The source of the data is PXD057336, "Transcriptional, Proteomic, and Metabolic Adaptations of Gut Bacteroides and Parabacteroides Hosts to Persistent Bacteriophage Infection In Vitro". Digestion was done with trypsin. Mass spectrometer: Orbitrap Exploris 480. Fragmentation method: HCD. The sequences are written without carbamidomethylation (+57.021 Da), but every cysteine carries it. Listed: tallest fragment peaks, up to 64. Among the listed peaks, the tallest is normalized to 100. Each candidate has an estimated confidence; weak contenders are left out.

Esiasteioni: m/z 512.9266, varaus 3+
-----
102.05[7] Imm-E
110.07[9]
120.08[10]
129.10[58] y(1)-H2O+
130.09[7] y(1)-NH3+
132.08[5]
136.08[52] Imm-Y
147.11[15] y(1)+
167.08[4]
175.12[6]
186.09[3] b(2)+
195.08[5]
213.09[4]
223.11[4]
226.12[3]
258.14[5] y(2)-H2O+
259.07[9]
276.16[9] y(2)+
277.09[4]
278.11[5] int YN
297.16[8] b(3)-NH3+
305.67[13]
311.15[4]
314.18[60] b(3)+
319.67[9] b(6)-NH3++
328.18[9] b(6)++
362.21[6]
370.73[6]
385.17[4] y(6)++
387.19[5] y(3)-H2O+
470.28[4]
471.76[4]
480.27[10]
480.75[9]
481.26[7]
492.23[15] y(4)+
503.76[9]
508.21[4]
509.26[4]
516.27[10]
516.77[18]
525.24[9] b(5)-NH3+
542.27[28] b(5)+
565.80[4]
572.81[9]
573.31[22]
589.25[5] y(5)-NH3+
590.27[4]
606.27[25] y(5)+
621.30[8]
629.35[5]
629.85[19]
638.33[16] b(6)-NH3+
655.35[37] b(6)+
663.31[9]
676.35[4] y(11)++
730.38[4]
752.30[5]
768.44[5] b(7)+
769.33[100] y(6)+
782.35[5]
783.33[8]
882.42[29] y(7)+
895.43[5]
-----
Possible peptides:
1) ANKNNLIYNSEEK [99%]
Formula: C65H105N19O24; Precursor error: -0.0 ppm; Intensity explained: 66%; Bonds covered: 9 of 12; Measured neutral mass: 1535.758 Da; Termini: one end was not made by the enzyme